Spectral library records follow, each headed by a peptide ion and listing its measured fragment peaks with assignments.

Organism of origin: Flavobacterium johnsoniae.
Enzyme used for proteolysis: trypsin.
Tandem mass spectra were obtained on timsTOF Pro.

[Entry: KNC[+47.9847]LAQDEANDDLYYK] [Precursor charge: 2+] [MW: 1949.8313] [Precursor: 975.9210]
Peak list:
pic 243.146 intensité 10 = b2
pic 381.161 intensité 2
pic 392.208 intensité 2
pic 394.140 intensité 18 = b3
pic 408.230 intensité 7
pic 425.250 intensité 17
pic 464.194 intensité 2
pic 473.240 intensité 11 = y3
pic 479.231 intensité 9 = a4
pic 504.184 intensité 2
pic 507.225 intensité 38 = b4
pic 533.234 intensité 2
pic 570.235 intensité 2
pic 578.263 intensité 17 = b5
pic 586.336 intensité 3
pic 595.290 intensité 3
pic 605.656 intensité 2
pic 620.657 intensité 2
pic 625.352 intensité 2
pic 632.285 intensité 2
pic 633.197 intensité 2
pic 644.270 intensité 2
pic 666.279 intensité 4
pic 683.378 intensité 2
pic 687.744 intensité 2
pic 701.343 intensité 2 = y5
pic 706.324 intensité 15 = b6
pic 728.177 intensité 2
pic 734.802 intensité 2
pic 736.800 intensité 3
pic 750.366 intensité 2
pic 756.734 intensité 2
pic 760.622 intensité 2
pic 784.367 intensité 2
pic 804.320 intensité 2 = b7-NH3
pic 807.300 intensité 2
pic 816.377 intensité 3 = y6
pic 893.335 intensité 2
pic 900.848 intensité 2
pic 907.833 intensité 2
pic 910.211 intensité 2
pic 914.489 intensité 4
pic 930.421 intensité 4 = y7
pic 932.420 intensité 3
pic 934.943 intensité 4
pic 935.885 intensité 2
pic 950.376 intensité 2 = b8
pic 957.407 intensité 3
pic 966.922 intensité 11 = p-H2O++
pic 978.429 intensité 3
pic 990.905 intensité 4
pic 1002.465 intensité 5
pic 1003.419 intensité 2 = b9-H2O
pic 1021.438 intensité 2 = b9
pic 1130.483 intensité 2
pic 1132.494 intensité 2
pic 1245.540 intensité 14 = y10
pic 1379.584 intensité 4
pic 1427.623 intensité 5 = y12-NH3
pic 1444.626 intensité 14 = y12
pic 1461.471 intensité 3
pic 1506.800 intensité 4
pic 1949.843 intensité 100
pic 1954.579 intensité 6
Assignment confidence: very likely, 85%